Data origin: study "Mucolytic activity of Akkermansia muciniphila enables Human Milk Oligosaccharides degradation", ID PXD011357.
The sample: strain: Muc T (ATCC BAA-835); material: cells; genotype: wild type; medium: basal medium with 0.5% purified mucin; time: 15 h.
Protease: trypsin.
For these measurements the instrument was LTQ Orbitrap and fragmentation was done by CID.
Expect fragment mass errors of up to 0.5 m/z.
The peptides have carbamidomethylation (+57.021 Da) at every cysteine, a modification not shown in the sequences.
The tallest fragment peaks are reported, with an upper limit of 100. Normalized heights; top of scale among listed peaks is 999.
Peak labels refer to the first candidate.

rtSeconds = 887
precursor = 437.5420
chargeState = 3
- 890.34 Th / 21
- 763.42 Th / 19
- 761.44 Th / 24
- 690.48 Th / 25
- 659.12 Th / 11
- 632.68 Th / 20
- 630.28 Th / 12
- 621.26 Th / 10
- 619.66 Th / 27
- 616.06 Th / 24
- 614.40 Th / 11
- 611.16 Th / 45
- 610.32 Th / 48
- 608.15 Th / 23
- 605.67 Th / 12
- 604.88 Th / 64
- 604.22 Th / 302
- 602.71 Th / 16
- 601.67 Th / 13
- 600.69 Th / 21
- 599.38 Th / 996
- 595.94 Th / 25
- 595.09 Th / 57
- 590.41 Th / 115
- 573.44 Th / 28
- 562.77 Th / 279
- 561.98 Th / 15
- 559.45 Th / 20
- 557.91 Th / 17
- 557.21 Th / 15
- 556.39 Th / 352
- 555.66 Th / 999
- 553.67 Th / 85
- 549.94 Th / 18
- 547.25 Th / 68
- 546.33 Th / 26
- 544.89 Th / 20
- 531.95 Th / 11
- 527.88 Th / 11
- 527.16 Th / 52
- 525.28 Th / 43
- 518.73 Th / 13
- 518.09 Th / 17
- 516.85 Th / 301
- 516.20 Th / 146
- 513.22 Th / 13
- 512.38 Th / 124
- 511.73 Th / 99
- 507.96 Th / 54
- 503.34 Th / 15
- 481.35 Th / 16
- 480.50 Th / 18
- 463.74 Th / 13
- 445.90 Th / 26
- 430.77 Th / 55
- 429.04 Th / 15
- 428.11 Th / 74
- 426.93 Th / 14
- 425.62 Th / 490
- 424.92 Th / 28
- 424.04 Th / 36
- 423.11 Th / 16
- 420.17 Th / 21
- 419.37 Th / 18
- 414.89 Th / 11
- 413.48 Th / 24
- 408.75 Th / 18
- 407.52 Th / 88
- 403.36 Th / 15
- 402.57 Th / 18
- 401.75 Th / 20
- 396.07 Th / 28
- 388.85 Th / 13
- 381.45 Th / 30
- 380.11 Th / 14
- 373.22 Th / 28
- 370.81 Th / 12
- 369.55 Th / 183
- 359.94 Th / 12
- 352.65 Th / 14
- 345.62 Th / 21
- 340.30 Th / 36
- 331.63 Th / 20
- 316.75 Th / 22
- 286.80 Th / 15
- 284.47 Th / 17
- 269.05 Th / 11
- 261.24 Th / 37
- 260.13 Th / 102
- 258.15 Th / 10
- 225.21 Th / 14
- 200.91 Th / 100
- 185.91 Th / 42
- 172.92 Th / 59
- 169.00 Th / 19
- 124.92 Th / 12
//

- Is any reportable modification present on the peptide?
  None to report.

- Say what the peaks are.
  b2 at 200.91, y5²⁺ at 345.62, y6²⁺ at 381.45, y7²⁺ at 445.90, y9²⁺ at 555.66, y10-H2O²⁺ at 590.41, y10²⁺ at 599.38, y5 at 690.48, y6 at 761.44, y7 at 890.34

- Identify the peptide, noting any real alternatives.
  LSGYEAYNHTR 99%

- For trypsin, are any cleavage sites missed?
  No.

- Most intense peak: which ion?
  The peak at m/z 555.66 is the ion y9²⁺, which here means the last 9 residues (GYEAYNHTR), charge 2+.